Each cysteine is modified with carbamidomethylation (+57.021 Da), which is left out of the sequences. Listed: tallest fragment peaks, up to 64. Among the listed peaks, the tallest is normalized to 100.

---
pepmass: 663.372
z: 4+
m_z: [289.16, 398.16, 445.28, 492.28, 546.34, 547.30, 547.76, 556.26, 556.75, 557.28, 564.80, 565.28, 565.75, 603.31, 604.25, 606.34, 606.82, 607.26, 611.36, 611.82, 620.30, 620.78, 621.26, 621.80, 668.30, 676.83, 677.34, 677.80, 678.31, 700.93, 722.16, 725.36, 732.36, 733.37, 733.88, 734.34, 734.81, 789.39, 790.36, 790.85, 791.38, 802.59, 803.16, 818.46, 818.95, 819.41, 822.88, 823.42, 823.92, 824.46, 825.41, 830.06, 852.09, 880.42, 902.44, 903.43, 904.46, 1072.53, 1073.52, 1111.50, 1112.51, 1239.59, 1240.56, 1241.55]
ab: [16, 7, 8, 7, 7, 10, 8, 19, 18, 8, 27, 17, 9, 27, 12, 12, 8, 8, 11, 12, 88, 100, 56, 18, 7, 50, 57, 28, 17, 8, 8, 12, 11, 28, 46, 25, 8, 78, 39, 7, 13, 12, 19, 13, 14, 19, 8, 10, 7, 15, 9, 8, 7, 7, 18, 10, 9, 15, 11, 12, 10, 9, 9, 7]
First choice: RLGHNFVGTEQILLGLIGEGTGVAAK
Certainty: almost certain
Mods: none
Molecular formula: C118H196N34O35
Calculated mass: 2649.4602 Da
Share of listed intensity explained: 46%
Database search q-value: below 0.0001
Neutral mass: 2649.459 Da
Residues the ladder does not order: R1-F6, G8-E10, G22-V23, A24-K26
Labelled peaks: 620.78: b11^2, 789.39: y9, 677.34: b12^2, 733.88: b13^2, 790.36: y9 13C, 603.31: y7, 556.26: b10^2, 902.44: y10, 289.16: y3, 824.46: b7, 1072.53: y12, 818.95: b15^2, 1111.50: b10, 604.25: y7 13C, 725.36: b6, 732.36: y8, 1073.52: y12 13C, 1112.51: b10 13C, 903.43: y10 13C, 825.41: b7 13C, 1239.59: b11, 445.28: y5, 546.34: y6

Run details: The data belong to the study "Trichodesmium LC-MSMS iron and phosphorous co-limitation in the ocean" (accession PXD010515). Species sampled: Trichodesmium erythraeum IMS101. The protein sample was treated with trypsin for digestion. Which instrument? Orbitrap Fusion. MS2 resolution: low (0.5 m/z tolerance).